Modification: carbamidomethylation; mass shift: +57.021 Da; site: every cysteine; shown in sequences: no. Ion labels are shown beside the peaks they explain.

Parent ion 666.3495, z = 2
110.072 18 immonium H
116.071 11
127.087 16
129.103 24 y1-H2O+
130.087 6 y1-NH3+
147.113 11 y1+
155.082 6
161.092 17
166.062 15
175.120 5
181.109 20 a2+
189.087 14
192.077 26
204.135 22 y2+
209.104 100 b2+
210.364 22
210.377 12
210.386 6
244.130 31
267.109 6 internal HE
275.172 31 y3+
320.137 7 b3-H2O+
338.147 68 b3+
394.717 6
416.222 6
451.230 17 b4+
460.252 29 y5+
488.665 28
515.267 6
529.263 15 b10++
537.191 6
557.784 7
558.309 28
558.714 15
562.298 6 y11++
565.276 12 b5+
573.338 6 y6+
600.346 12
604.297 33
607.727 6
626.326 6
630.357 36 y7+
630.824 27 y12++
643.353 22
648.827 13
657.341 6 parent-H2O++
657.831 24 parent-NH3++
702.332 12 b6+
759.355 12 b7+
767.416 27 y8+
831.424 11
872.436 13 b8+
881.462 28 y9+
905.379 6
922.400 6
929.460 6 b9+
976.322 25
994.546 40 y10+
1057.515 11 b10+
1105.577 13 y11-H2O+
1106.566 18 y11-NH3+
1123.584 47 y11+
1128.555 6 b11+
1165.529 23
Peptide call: AHEINHGIGQAGK
Conf.: high, 99%
Chemical formula: C56H90N20O18
Mass error: +7.7 ppm
Neutral mass: 1330.684 Da
Order not fixed by the main ion series: none

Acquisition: The sample was obtained from Homo sapiens. Sample conditions: material: stimulated saliva; extract: LysC and trypsin digest; method: nano-LC C18 reversed phase, Q Exactive HF, top12 DDA HCD. Which fragmentation method? HCD.